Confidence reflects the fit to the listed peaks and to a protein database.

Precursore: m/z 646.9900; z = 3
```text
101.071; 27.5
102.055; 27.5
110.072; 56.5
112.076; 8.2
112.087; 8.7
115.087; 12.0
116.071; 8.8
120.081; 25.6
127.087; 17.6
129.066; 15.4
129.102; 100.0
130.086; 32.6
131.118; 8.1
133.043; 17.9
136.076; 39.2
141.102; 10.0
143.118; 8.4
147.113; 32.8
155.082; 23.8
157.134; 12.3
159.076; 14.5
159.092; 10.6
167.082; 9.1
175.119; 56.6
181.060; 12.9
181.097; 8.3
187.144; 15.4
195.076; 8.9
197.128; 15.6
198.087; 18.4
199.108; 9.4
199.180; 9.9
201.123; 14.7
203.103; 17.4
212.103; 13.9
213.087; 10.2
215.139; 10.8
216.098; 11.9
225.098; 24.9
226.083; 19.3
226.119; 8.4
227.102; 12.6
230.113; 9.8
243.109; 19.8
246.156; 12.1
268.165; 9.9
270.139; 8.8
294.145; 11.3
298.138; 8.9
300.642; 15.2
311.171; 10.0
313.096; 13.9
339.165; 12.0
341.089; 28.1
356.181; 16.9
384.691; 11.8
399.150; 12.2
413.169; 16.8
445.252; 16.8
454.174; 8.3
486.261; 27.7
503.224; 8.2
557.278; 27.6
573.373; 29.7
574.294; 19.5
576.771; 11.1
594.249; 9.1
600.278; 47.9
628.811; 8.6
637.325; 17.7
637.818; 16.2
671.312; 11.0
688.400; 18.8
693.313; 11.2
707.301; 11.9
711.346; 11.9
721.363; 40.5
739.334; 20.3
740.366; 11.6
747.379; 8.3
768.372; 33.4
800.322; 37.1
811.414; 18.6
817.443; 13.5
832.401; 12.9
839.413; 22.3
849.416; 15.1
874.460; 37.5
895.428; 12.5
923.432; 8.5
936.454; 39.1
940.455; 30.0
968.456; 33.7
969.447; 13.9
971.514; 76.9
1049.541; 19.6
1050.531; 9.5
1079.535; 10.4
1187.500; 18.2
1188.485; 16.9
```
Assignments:
* 175.119 = y1
* 573.373 = y5
* 688.400 = y6
* 817.443 = y7
* 874.460 = y8
* 971.514 = y9
* 486.261 = y9²⁺
* 557.278 = b7
* 711.346 = b9
* 356.181 = b9²⁺
* 768.372 = b10
* 384.691 = b10²⁺
* 839.413 = b11
* 968.456 = b12
* 270.139 = b7-H2O²⁺
* 811.414 = a11
* 940.455 = a12
* 212.103 = int GPG
* 230.113 = int GAT
* 243.109 = int GGGA
* 298.138 = int AEP
* 399.150 = int PGED
* 413.169 = int EPGE
* 102.055 = Imm-E
* 112.087 = Imm-R-NH3
Suggested sequence: RGGGATGPGGAEPGEDTALLR
Probability correct: 99%
PTMs: none; Theoretical neutral mass: 1937.9555 Da; Share of listed intensity explained: 31%; Bond coverage: 10 of 20; From protein: Histone-lysine N-methyltransferase 2B (KMT2B, Q9UMN6); Location: 49-69; Observed mass: 1937.948 Da; Stretches of unproven order: R1-G7, P8-G9, T17-L20

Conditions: The sample originates from Homo sapiens. Experimental condition: material: peripheral blood mononuclear cells; treatment: inflammatory stimulation plus dexamethasone; extract: nuclear proteins; method: Q Exactive LC-MS/MS. Proteins were proteolysed with trypsin. Fragmentation type: HCD.